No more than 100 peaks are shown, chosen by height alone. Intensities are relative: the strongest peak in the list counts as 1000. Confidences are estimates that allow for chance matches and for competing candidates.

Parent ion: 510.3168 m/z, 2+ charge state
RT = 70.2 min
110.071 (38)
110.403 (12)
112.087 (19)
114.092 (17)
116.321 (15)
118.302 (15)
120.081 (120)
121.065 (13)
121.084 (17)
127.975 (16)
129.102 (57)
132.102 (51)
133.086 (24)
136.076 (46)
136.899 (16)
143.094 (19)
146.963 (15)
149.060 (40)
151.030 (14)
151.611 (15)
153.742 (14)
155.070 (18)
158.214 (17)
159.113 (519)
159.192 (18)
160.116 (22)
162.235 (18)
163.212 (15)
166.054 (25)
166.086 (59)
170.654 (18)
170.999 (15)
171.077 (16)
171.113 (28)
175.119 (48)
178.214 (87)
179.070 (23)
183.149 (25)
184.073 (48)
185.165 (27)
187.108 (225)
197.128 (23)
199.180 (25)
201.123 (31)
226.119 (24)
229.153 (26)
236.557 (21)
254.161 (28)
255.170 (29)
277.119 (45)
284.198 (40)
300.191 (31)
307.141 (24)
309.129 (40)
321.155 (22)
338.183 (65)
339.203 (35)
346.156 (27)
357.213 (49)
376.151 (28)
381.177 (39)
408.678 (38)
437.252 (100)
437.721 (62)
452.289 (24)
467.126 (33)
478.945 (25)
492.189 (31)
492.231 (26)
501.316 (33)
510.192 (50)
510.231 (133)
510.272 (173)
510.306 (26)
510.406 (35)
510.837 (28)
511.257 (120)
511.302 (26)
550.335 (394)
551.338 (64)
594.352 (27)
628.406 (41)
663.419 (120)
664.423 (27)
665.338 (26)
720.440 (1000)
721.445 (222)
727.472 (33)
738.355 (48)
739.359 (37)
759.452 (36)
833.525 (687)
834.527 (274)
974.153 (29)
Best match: SVIGIIVYR
Posterior probability: 0.99
Close rivals: -
Mods: none
Chemical formula: C48H82N12O12
Matched intensity: 63%
Bonds covered: 7 of 8
Source protein: Anoctamin-6 (ANO6, Q4KMQ2)
Stretches of unproven order: S1-V2
Identified fragments: 720.440 -> y6 | 833.525 -> y7 | 159.113 -> a2 | 550.335 -> y4 | 834.527 -> y7 13C | 187.108 -> b2 | 721.445 -> y6 13C | 663.419 -> y5 | 437.252 -> y3 | 338.183 -> y2 | 551.338 -> y4 13C | 357.213 -> b4 | 175.119 -> y1 | 136.076 -> immonium Y | 284.198 -> internal-IGI | 339.203 -> b4-H2O | 501.316 -> parent-H2O^2 | 300.191 -> b3 | 171.113 -> internal-IG | 664.423 -> y5 13C | 452.289 -> b5-H2O | 321.155 -> y2-NH3 | 160.116 -> a2 13C | 112.087 -> immonium R-NH3

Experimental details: Species sampled: Homo sapiens. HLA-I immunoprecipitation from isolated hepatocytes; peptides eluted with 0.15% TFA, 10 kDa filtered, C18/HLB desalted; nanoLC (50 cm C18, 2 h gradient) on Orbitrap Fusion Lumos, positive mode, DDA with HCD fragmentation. Sample conditions: extract: HLA-I bound peptides (immunoprecipitation). Enzyme: none (no digestion step). Mass spectrometer: Orbitrap Fusion Lumos. Fragmentation method: HCD.